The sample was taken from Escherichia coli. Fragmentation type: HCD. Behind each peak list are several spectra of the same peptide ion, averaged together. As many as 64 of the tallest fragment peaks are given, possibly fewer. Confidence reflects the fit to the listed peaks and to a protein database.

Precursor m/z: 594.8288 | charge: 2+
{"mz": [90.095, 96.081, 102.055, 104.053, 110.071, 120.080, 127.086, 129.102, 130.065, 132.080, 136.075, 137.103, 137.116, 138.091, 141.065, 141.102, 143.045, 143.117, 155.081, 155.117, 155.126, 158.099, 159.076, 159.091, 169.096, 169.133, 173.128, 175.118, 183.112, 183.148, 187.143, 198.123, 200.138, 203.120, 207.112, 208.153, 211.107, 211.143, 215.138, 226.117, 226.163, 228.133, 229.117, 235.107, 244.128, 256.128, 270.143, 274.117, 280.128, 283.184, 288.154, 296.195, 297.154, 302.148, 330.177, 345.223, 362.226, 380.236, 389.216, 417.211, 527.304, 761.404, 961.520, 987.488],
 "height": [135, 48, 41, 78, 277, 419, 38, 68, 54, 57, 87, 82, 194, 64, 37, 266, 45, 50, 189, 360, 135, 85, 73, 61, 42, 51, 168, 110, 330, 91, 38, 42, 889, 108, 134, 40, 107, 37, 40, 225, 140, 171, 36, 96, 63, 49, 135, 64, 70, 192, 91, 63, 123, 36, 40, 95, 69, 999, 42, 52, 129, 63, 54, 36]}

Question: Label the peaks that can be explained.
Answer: 155.126 is y(1), 226.163 is y(2), 283.184 is y(3), 380.236 is y(4), 527.304 is y(5), 761.404 is y(7), 961.520 is y(9), 228.133 is b(2), 137.116 is y(1)-H2O, 208.153 is y(2)-H2O, 362.226 is y(4)-H2O, 211.107 is b(2)-NH3, 297.154 is b(3)-H2O, 200.138 is a(2), 127.086 is int. PG-CO, 155.081 is int. PG, 207.112 is int. SF-CO, 226.117 is int. PGA, 235.107 is int. SF, 270.143 is int. SLS-H2O, 288.154 is int. SLS, 302.148 is int. FPG, 120.080 is immonium F

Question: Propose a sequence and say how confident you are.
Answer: NISLSFFPGAK(+8)
Reliability: 0.99
Not ruled out: none